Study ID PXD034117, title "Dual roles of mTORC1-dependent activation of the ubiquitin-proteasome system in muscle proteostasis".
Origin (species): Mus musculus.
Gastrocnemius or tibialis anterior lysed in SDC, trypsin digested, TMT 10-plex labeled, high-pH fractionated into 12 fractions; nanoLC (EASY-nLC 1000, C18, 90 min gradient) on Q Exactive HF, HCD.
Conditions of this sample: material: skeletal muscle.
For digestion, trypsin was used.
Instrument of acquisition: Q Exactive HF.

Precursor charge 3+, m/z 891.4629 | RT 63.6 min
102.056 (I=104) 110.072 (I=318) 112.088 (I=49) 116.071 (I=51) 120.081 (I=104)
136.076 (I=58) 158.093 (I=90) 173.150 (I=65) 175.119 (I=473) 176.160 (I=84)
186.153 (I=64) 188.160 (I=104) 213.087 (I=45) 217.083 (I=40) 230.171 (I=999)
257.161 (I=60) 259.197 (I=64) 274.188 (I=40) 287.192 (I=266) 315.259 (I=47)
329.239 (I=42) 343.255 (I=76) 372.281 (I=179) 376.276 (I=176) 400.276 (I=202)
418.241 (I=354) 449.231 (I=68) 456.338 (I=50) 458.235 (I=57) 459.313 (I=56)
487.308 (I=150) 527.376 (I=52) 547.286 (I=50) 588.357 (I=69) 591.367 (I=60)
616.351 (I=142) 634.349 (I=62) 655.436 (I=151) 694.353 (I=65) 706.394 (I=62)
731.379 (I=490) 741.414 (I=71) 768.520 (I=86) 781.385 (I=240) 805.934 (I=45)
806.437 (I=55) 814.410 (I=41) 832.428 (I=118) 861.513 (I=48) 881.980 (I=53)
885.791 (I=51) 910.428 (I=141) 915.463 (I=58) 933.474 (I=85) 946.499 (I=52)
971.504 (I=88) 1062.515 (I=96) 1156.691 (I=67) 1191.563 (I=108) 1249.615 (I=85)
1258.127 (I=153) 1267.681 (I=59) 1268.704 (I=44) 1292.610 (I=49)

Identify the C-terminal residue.
The residue is arginine (R).

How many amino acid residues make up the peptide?
Length: 20 residues.

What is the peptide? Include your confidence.
(tmt)-GLSEDTTEETLK(tmt)ESFEGSVR
Estimated confidence: 0.99
Other possibilities: none found

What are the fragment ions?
[(175.119, "y1"), (274.188, "y2"), (418.241, "y4"), (547.286, "y5"), (694.353, "y6"), (781.385, "y7"), (910.428, "y8"), (1267.681, "y9"), (634.349, "y9++"), (741.414, "y11++"), (805.934, "y12++"), (971.504, "y15++"), (287.192, "b1"), (400.276, "b2"), (487.308, "b3"), (616.351, "b4"), (731.379, "b5"), (832.428, "b6"), (933.474, "b7"), (1062.515, "b8"), (1191.563, "b9"), (1292.610, "b10"), (881.980, "b12++"), (946.499, "b13++"), (158.093, "y1-NH3"), (257.161, "y2-NH3"), (814.410, "b6-H2O"), (915.463, "b7-H2O"), (259.197, "a1"), (372.281, "a2"), (459.313, "a3"), (588.357, "a4"), (885.791, "p-NH3+++"), (217.083, "int. SE"), (102.056, "immonium E"), (112.088, "immonium R-NH3"), (120.081, "immonium F"), (230.171, "cleaved tag"), (806.437, "y12++ isotope")]

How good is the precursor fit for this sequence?
Using the theoretical m/z of 891.4604, one obtains an error of +2.8 ppm.

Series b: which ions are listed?
b1, b2, b3, b4, b5, b6, b7, b8, b9, b10, b12 and b13.